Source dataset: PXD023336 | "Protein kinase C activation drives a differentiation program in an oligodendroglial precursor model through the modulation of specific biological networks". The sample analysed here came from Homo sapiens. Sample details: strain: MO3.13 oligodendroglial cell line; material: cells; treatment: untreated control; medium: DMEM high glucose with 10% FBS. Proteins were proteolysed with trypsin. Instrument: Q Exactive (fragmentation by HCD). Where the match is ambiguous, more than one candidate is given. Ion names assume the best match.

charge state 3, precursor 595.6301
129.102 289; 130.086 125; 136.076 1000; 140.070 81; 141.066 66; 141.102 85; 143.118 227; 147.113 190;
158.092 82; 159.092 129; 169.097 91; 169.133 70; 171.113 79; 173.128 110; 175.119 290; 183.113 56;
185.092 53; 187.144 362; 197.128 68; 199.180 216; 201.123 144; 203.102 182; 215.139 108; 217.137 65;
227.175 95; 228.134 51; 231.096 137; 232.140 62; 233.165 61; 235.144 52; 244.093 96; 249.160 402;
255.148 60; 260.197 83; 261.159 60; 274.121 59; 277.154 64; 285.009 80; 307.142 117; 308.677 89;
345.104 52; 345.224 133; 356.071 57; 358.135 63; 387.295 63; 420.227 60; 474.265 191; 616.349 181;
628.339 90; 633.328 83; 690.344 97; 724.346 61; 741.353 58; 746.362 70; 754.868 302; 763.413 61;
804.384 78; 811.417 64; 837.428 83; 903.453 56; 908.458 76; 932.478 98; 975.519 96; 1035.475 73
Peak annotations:
| m/z | ion |
|---|---|
| 136.076 | immonium Y |
| 158.092 | y1-NH3 |
| 175.119 | y1 |
| 232.140 | y2 |
| 249.160 | a2 |
| 277.154 | b2 |
| 345.224 | y3 |
| 474.265 | y4 |
| 690.344 | y6 |
| 746.362 | y13-NH3^2+ |
| 754.868 | y13^2+ |
| 804.384 | y7 |
| 811.417 | y14^2+ |
| 903.453 | y8 |
Best hit: YINENLIVNTDELGR + a sodium ion in place of a proton (+21.982 Da) (site open)
How sure: highly likely, 90%
Other contenders: none found
Source protein: T-complex protein 1 subunit alpha (TCP1, P17987)
Species: Homo sapiens
Precursor neutral mass: 1783.868 Da